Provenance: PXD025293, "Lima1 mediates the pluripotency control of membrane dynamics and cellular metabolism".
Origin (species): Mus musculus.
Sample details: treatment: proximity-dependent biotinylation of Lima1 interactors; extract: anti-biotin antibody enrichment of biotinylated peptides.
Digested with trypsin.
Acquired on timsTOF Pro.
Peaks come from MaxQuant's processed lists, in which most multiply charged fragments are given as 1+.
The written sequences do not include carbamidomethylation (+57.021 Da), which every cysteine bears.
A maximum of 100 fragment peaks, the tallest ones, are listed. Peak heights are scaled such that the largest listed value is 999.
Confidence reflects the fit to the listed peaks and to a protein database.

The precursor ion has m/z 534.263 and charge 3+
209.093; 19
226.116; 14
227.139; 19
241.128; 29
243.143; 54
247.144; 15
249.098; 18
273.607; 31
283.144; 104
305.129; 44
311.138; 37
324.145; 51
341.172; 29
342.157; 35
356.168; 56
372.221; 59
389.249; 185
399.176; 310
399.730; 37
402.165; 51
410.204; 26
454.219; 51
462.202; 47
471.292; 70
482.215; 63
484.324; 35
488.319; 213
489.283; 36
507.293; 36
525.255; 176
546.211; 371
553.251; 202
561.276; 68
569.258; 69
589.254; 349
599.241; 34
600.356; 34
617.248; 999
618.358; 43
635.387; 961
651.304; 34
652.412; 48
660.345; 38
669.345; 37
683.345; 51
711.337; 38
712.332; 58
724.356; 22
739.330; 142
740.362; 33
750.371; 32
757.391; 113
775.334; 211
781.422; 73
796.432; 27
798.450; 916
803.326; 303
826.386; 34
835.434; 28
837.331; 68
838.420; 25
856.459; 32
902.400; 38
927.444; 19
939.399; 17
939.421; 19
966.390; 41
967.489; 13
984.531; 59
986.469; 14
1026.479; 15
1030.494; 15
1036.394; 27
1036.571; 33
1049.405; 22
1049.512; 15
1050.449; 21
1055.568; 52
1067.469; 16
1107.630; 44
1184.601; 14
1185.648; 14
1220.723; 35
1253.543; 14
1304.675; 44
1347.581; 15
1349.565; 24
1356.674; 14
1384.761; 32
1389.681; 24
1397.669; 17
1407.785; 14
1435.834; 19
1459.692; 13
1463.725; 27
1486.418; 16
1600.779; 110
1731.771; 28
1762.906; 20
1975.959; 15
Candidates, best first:
#1 HFGGM[Oxidation]AWYFVNKK | 99%
PTMs: oxidation on M5
Elemental formula: C77H105N19O17S
Share of listed intensity explained: 75%
From protein: Small ribosomal subunit protein mS22 (Mrps22, Q9CXW2)
Protein's organism: Mus musculus
Residues whose order the peaks leave open: F2-G3, N11-K13
Annotation:
m/z 617.248: b6
m/z 635.387: y5
m/z 798.450: y6
m/z 546.211: b5
m/z 589.254: a6
m/z 399.176: b4
m/z 803.326: b7
m/z 488.319: y4
m/z 775.334: a7
m/z 553.251: b6-CH4SO
m/z 389.249: y3
m/z 739.330: b7-CH4SO
m/z 1600.779: parent
m/z 283.144: int YF-CO
m/z 781.422: y6-NH3
m/z 471.292: y4-NH3
m/z 482.215: b5-CH4SO
m/z 372.221: y3-NH3
m/z 984.531: y7
m/z 243.143: int NK
m/z 1055.568: y8
m/z 324.145: b3-H2O
m/z 402.165: b7 2+
m/z 618.358: y5-NH3
m/z 966.390: b8
m/z 311.138: int YF
m/z 399.730: y6 2+
m/z 489.283: int FVNK
m/z 342.157: b3
m/z 599.241: b6-H2O
m/z 273.607: b5 2+
m/z 1463.725: y12
m/z 410.204: int YFV
m/z 247.144: int FV
m/z 967.489: y7-NH3